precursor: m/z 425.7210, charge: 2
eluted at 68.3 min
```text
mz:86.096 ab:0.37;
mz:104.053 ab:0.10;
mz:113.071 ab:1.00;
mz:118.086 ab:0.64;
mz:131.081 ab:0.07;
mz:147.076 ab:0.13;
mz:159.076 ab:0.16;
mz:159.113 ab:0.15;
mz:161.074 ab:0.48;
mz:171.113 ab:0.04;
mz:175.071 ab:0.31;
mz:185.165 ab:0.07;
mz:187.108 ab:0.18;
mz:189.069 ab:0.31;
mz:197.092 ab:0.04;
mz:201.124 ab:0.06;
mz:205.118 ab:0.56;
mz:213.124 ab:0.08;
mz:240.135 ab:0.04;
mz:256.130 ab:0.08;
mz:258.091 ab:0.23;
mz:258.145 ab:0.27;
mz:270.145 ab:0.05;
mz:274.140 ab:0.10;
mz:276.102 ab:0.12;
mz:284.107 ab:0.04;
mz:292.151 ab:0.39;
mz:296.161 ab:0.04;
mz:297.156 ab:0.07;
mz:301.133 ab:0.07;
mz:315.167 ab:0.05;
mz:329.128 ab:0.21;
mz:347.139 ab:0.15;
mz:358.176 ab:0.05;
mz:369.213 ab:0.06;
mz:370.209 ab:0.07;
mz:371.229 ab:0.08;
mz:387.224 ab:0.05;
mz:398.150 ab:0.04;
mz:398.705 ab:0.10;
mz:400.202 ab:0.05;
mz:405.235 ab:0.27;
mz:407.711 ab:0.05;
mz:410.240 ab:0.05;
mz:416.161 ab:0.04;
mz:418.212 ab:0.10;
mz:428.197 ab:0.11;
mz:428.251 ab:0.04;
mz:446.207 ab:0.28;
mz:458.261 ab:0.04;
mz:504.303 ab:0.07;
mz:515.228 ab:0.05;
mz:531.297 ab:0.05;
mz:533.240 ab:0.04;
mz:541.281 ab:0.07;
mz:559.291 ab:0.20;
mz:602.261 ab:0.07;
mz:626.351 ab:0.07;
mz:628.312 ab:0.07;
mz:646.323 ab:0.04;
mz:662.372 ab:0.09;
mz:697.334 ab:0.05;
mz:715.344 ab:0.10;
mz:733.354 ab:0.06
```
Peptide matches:
1. GMSAVISSV, confident
Modifications: none
Elemental formula: C35H63N9O13S
Calculated monoisotopic mass: 849.4266 Da
Precursor mass error: +1.0 ppm
Taxon: Homo sapiens
Neutral mass: 849.427 Da
Order taken from the database: G1-M2
Fragment annotation: 86.096 [imm L/I]; 104.053 [imm M]; 118.086 [y1+]; 131.081 [int. SA-CO]; 147.076 [int. SS-CO]; 159.076 [int. SA]; 161.074 [a2+]; 171.113 [int. AV]; 175.071 [int. SS]; 187.108 [y2-H2O+]; 189.069 [b2+]; 201.124 [int. IS]; 205.118 [y2+]; 240.135 [int. SAV-H2O]; 258.091 [b3-H2O+]; 258.145 [int. SAV]; 274.140 [y3-H2O+]; 276.102 [b3+]; 292.151 [y3+]; 329.128 [b4-H2O+]; 347.139 [b4+]; 371.229 [int. SAVI]; 387.224 [y4-H2O+]; 405.235 [y4+]; 418.212 [a5+]; 428.197 [b5-H2O+]; 446.207 [b5+]; 504.303 [y5+]; 531.297 [a6+]; 541.281 [b6-H2O+]; 559.291 [b6+]; 628.312 [b7-H2O+]; 646.323 [b7+]; 662.372 [y7+]; 715.344 [b8-H2O+]; 733.354 [b8+]

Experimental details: Species: Homo sapiens. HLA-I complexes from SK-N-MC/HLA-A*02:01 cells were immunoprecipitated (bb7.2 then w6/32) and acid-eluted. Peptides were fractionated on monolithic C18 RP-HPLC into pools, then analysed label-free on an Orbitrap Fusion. Conditions of this sample: run type: fraction series; strain: SK-N-MC expressing HLA-A*02:01; material: cells; health: Ewing sarcoma; treatment: interferon gamma; dose: 100 IU/mL; time: 24 h; extract: HLA class I peptides (bb7.2 immunoprecipitation); fraction: 9. Digestion protocol: none (no protease). Setup: Orbitrap Fusion, HCD.